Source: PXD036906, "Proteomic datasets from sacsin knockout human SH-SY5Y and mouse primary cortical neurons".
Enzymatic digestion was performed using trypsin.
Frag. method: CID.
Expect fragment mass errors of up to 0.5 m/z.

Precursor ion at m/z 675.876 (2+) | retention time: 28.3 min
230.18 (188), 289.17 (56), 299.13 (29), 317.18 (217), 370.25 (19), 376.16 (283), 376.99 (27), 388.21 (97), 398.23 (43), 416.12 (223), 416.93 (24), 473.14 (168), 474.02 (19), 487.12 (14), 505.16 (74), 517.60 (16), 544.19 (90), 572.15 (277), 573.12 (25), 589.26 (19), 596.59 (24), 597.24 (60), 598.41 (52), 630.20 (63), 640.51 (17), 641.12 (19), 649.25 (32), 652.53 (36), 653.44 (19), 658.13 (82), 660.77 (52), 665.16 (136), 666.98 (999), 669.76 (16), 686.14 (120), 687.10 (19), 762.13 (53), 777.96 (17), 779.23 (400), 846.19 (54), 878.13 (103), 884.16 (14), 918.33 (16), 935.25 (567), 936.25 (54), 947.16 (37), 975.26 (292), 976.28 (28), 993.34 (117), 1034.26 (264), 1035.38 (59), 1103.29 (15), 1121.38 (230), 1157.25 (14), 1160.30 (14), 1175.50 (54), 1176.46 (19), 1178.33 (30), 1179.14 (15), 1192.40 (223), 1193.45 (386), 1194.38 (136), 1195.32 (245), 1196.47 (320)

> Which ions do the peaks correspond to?
mz,ion
289.17,a1
317.18,b1
376.16,y1
376.99,y1 isotope
388.21,a2
398.23,b2-H2O
416.12,b2
416.93,b2 isotope
473.14,b3
474.02,b3 isotope
505.16,y2
544.19,a4
572.15,b4
573.12,b4 isotope
665.16,y3
666.98,precursor-H2O^2
686.14,b5
687.10,b5 isotope
762.13,y4-NH3
779.23,y4
846.19,b6
935.25,y6
936.25,y6 isotope
975.26,b7
976.28,b7 isotope
1034.26,y7
1035.38,y7 isotope

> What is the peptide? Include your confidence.
(tmt)-SVGVNC(cam)EK(tmt)
Confidence: confident
Close rivals: none

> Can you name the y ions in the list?
y1, y2, y3, y4, y6 and y7.

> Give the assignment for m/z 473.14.
The identity of the m/z 473.14 peak is b3: the first 3 residues (SVG), charge 1+.

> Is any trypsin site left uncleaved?
Zero missed sites.

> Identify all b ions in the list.
b1, b2, b3, b4, b5, b6 and b7.